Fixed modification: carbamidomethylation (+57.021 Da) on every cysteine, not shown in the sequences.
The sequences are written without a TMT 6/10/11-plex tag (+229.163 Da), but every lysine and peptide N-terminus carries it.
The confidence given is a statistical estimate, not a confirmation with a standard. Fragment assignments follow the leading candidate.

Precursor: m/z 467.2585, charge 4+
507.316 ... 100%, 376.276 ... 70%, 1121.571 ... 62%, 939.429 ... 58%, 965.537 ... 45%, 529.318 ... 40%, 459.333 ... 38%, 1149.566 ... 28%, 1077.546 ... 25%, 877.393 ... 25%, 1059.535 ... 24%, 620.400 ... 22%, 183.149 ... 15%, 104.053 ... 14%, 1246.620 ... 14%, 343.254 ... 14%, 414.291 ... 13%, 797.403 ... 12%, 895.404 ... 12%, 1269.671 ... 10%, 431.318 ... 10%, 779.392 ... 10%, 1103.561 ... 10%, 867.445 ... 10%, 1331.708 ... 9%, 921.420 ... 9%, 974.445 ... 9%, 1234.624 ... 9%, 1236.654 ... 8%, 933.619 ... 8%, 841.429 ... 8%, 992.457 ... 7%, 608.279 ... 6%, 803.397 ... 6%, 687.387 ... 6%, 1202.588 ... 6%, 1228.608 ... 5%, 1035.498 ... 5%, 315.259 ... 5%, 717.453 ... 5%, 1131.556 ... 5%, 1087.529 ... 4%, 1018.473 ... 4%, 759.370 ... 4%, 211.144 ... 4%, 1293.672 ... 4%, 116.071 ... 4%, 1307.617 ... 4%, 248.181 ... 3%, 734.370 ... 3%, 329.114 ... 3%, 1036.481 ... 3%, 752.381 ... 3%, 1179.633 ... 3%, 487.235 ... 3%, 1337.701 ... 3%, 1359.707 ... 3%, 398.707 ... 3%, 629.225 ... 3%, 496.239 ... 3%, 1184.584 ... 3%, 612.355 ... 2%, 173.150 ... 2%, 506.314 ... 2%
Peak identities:
y1 +K 376.276
y2 +M 507.316
y3 +L 620.400
y4 +P 717.453
y8 1179.633
y9 +G 1236.654
y10 +T 1337.701
b1 +I 343.254
b2 +A 414.291
b3 +D 529.318
b5 +TG 687.387
b7 +VD(ca) 939.429
b8 +P 1036.481
b9 +L 1149.566
b10 +P 1246.620
b11 +L 1359.707
b4-H2O 612.355
b7-H2O 921.420
b8-H2O 1018.473
b9-H2O 1131.556
b10-H2O 1228.608
a1 315.259
a9 1121.571
a11 1331.708
int PL-CO 183.149
int PL 211.144
imm(M) 104.053
ID: IADTGVDPLPLMK with a calcium ion in place of two protons (+37.947 Da); the site is not settled
Estimated confidence: probable
Not ruled out: none found
Precursor neutral mass: 1865.005 Da

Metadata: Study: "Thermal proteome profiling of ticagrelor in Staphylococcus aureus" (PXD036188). Taxonomy: Staphylococcus aureus. Enzyme used for proteolysis: trypsin. Instrument = Q Exactive.